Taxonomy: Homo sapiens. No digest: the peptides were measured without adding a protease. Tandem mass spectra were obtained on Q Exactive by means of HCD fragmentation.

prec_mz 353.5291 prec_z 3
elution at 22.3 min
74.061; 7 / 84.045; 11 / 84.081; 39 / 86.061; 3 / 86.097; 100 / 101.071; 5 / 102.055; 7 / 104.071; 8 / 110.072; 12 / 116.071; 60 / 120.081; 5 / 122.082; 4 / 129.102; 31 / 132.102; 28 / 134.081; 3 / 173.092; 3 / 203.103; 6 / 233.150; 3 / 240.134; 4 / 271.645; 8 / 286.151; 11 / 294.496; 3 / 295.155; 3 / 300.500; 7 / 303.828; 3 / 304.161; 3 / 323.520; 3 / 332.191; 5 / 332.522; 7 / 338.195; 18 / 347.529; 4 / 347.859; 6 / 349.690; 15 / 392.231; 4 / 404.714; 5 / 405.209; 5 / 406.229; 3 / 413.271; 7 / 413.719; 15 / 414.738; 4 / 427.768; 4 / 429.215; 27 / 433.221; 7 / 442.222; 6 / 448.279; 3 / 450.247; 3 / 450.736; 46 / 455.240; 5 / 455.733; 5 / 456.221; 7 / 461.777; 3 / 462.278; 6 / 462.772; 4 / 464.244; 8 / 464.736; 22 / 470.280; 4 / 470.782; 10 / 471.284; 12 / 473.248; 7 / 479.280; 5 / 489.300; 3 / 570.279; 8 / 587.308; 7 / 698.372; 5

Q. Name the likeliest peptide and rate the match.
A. REFHKQTL [secure]

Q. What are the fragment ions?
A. 132.102 (y1 +L) | 233.150 (y2 +T) | 489.300 (y4 +KQ) | 286.151 (b2 +RE) | 433.221 (b3 +F) | 570.279 (b4 +H) | 698.372 (b5 +K) | 349.690 (b5²⁺) | 413.719 (b6²⁺ +Q) | 464.244 (b7²⁺ +T) | 404.714 (b6-H2O²⁺) | 405.209 (b6-NH3²⁺) | 455.240 (b7-H2O²⁺) | 455.733 (b7-NH3²⁺) | 347.529 (p-H2O³⁺) | 74.061 (immonium T) | 84.045 (immonium E-H2O) | 84.081 (immonium K-NH3) | 86.097 (immonium L/I) | 101.071 (immonium Q) | 102.055 (immonium E) | 110.072 (immonium H) | 120.081 (immonium F)

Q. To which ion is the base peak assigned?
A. m/z 86.097 is labelled immonium L/I, which refers to the immonium ion of leucine or isoleucine.